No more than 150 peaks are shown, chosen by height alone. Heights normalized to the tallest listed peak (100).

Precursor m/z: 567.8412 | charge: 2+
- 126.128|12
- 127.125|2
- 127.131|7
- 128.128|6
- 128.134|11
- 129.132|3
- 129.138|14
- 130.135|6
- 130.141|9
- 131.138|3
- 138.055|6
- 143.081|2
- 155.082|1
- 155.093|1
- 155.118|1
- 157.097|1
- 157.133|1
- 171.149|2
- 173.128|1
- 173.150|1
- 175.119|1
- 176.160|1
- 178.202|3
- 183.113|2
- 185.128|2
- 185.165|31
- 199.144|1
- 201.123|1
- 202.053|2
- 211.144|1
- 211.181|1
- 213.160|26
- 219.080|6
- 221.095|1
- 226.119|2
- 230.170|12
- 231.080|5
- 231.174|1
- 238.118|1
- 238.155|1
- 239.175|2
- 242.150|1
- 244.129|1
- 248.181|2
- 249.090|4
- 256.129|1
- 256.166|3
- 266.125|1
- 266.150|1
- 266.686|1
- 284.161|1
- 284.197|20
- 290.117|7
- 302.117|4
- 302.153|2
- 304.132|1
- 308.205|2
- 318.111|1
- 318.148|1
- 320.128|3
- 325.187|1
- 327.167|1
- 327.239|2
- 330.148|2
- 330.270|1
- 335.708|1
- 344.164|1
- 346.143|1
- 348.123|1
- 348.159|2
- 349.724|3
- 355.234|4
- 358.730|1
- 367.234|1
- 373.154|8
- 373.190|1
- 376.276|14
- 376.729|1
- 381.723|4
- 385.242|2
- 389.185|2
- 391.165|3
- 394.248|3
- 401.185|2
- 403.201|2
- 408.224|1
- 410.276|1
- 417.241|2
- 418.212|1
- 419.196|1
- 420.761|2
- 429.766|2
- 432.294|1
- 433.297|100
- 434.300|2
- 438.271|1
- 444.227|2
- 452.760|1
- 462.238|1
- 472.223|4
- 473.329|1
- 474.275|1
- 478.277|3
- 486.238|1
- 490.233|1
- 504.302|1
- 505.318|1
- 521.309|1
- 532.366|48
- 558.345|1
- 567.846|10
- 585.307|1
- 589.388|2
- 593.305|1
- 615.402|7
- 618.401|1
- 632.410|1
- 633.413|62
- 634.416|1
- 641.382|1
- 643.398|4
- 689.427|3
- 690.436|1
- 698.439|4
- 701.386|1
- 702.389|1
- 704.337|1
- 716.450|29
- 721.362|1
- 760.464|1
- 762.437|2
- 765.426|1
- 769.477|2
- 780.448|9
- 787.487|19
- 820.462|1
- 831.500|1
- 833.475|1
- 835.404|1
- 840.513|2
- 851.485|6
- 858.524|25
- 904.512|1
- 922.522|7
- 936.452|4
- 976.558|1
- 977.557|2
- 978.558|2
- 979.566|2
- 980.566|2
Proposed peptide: VIAAM[Oxidation]TVGK[TMT6plex], high, 99%
Modifications: oxidation on M5 and a TMT 6/10/11-plex tag on K9
Theoretical neutral mass: 1133.6681 Da
Precursor error: -0.2 ppm
Explained intensity: 80%
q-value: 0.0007
From protein: AP-2 complex subunit beta (Ap2b1, Q9DBG3)
Protein positions: 37-45
Organism: Mus musculus
Residues whose order the peaks leave open: V1-I2
Peaks accounted for:
126.128  tag reporter
127.125  tag reporter
127.131  tag reporter
128.128  tag reporter
128.134  tag reporter
129.132  tag reporter
129.138  tag reporter
130.135  tag reporter
130.141  tag reporter
131.138  tag reporter
143.081  internal AA
157.097  internal VG
157.133  internal IA-CO
173.128  internal TV-CO
183.113  internal TV-H2O
185.128  internal IA
185.165  a2
201.123  internal TV
213.160  b2
219.080  internal AM[Oxidation]
221.095  internal M[Oxidation]T-CO
230.170  whole tag
231.080  internal M[Oxidation]T-H2O
231.174  whole tag M+1
249.090  internal M[Oxidation]T
256.166  internal IAA
284.197  b3
290.117  internal AAM[Oxidation]
302.117  internal AM[Oxidation]T-H2O
308.205  y4-H2O^2
320.128  internal AM[Oxidation]T
327.239  a4
330.148  internal M[Oxidation]TV-H2O
348.159  internal M[Oxidation]TV
355.234  b4
376.276  y1
381.723  y5-H2O^2
391.165  internal AAM[Oxidation]T
403.201  internal IAAM[Oxidation]
417.241  y6-H2O^2
419.196  internal AM[Oxidation]TV
433.297  y2
434.300  y2 M+1
438.271  b5-CH4SO
452.760  y7-H2O^2
532.366  y3
585.307  b6-H2O
615.402  y4-H2O
633.413  y4
634.416  y4 M+1
702.389  b7
716.450  y5-CH4SO
762.437  y5-H2O
780.448  y5
787.487  y6-CH4SO
833.475  y6-H2O
851.485  y6
858.524  y7-CH4SO
904.512  y7-H2O
922.522  y7

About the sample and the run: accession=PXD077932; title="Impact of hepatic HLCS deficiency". The sample was prepared from Mus musculus. Sample details: run type: fraction series; material: liver; genotype: Hlcs floxed; time: 24 h fasted; tmt mix: eGFP-injected control and iCre-injected Hlcs liver knockout; fraction: 14. Protease: trypsin. Spectra were recorded on Orbitrap Fusion Lumos using HCD fragmentation.